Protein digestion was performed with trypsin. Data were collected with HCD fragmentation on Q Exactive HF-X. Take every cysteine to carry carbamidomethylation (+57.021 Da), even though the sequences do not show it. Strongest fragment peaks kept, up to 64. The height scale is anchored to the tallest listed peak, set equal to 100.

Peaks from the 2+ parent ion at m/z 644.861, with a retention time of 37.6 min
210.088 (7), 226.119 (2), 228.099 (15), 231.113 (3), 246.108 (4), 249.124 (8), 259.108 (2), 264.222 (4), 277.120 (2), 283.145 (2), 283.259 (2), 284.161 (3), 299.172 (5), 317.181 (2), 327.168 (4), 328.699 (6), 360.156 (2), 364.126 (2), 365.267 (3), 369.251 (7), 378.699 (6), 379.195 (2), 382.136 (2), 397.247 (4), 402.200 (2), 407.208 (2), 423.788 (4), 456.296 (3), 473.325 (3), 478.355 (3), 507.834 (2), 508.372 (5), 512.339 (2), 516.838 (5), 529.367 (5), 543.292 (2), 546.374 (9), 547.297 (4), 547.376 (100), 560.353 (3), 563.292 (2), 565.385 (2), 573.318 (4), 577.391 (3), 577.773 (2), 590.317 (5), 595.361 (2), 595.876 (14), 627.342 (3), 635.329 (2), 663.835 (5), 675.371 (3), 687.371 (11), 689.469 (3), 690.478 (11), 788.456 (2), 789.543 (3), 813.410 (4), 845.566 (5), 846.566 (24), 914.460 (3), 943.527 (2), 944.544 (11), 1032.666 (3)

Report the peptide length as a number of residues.
12 residues in total.

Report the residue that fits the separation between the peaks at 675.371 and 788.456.
The observed gap, 113.085, agrees with the residue mass of leucine or isoleucine (L/I), 113.084.

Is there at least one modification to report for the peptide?
Yes. Modification entry: phosphorylation on S8, a SILAC label on K11 and a SILAC label on K12.

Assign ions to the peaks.
* 283.259 = y2
* 508.372 = y4
* 675.371 = y5
* 788.456 = y6
* 944.544 = y8
* 246.108 = b3
* 402.200 = b5
* 577.391 = y5-H3PO4
* 690.478 = y6-H3PO4
* 789.543 = y7-H3PO4
* 846.566 = y8-H3PO4
* 423.788 = y8-H3PO4++
* 473.325 = y9-H3PO4++
* 1032.666 = y10-H3PO4
* 516.838 = y10-H3PO4++
* 560.353 = y11-H3PO4++
* 228.099 = b3-H2O
* 327.168 = b4-H2O
* 595.876 = p-H3PO4++
* 369.251 = int VGVL

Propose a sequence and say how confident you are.
ASSVGVLS[Phospho]PQK[Label:2H(4)]K[Label:2H(4)]
Estimated probability: 99%
Also possible: none close

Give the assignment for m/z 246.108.
The ion at m/z 246.108 is b3, corresponding to the first 3 residues (ASS), charge 1+.

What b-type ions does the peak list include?
b3 and b5.